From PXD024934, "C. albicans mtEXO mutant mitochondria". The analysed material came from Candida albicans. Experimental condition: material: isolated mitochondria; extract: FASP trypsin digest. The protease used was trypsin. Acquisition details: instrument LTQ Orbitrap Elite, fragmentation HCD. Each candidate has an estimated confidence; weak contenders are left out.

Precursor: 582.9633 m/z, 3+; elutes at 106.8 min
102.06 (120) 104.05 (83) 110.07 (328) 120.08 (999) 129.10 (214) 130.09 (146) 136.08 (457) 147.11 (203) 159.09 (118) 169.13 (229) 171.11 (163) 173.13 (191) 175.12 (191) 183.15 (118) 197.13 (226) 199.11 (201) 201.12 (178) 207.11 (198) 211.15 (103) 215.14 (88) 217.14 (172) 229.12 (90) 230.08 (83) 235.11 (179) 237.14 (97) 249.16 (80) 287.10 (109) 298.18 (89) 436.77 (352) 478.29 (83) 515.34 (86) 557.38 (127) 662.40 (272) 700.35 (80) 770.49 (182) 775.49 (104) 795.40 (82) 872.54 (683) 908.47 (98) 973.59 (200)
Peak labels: -
Top hit: no peptide assigned
Precursor neutral mass: 1745.868 Da